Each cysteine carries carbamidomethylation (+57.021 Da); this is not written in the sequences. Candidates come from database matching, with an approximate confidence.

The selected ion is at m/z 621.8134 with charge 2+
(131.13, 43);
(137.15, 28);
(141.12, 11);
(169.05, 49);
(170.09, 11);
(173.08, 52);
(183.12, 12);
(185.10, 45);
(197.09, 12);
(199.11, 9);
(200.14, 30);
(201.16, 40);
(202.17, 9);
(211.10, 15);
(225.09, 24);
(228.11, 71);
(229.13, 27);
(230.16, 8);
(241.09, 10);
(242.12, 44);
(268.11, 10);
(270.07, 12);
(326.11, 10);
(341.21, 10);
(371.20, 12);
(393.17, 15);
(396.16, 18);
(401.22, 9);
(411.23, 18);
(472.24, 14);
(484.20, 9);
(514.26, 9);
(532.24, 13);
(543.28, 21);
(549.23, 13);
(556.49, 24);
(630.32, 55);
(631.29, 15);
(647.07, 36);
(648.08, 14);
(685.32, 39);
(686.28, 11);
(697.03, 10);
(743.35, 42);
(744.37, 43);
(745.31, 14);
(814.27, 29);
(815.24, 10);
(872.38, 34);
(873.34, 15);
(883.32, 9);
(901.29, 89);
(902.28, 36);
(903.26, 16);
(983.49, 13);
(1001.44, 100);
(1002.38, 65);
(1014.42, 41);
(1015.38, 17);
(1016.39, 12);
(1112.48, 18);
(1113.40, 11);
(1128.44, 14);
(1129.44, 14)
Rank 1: LQEELSAATDR[+10.0083]
Confidence: 99%
Close rivals: none in contention
Modified residues: a heavy SILAC label on R11 | Mass error: -0.4 ppm | Bonds covered: 9 of 10 | Protein match: RUN and FYVE domain-containing protein 1 (RUFY1, Q96T51) | Protein positions: 339-349 | Protein's organism: Homo sapiens | Precursor neutral mass: 1241.612 Da
Annotated peaks: y1+ (185.10), b2-NH3+ (225.09), b2+ (242.12), b3+ (371.20), y3+ (401.22), y4+ (472.24), y5+ (543.28), y6+ (630.32), y6+ M+1 (631.29), y7+ (743.35), y8+ (872.38), y8+ M+1 (873.34), y9-H2O+ (983.49), y9+ (1001.44), y9+ M+1 (1002.38), y10-NH3+ (1112.48), y10-NH3+ M+1 (1113.40), y10+ (1129.44)

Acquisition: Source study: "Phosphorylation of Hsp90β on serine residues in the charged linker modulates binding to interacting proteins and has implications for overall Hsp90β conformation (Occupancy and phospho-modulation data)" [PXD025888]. Sample organism: Homo sapiens. Measurements were performed with Orbitrap Fusion as the instrument. The fragment scans are low resolution (about ±0.5 m/z).